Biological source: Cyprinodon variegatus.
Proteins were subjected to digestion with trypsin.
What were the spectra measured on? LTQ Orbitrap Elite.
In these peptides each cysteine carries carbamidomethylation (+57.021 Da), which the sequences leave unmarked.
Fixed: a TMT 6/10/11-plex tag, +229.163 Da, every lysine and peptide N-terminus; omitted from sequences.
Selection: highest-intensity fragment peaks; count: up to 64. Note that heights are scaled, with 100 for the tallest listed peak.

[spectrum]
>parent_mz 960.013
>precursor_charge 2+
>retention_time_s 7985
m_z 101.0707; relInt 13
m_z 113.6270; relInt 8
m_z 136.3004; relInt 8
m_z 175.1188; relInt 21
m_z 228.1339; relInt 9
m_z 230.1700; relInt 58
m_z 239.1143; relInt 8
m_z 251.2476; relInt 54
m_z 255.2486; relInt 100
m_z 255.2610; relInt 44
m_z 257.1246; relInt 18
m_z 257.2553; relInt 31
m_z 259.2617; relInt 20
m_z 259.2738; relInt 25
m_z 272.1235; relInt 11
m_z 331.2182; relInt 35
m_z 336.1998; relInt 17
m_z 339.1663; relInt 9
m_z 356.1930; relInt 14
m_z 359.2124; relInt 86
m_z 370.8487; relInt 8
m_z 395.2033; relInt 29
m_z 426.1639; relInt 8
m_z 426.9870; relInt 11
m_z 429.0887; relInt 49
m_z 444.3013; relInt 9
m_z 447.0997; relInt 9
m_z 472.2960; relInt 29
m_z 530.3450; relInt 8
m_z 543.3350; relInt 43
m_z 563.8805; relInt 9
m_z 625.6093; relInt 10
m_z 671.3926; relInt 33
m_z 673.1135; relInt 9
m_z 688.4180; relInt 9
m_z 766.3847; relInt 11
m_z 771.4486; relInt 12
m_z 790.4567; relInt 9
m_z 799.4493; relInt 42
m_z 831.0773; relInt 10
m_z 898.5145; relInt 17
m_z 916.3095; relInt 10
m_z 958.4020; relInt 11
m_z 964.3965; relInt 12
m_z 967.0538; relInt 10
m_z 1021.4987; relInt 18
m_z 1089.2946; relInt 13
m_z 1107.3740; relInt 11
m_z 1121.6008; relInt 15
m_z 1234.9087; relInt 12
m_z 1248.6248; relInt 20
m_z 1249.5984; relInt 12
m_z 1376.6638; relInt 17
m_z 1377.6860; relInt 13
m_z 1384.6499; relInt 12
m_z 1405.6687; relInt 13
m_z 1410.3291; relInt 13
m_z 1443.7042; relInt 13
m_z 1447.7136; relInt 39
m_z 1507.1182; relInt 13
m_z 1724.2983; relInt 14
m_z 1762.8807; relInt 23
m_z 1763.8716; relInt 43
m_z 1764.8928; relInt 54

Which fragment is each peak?
175.1188	y1 +R
395.2033	y3 +YG
1021.4987	y9
1248.6248	y11 +QV
1447.7136	y13 +AQ
359.2124	b1 +E
472.2960	b2 +L
543.3350	b3 +A
671.3926	b4 +Q
799.4493	b5 +Q
898.5145	b6 +V
331.2182	a1
444.3013	a2
272.1235	internal AAE
356.1930	internal QQV
101.0707	imm Q
230.1700	tag ion

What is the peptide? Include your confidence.
1. ELAQQVQQVAAEYGR - firm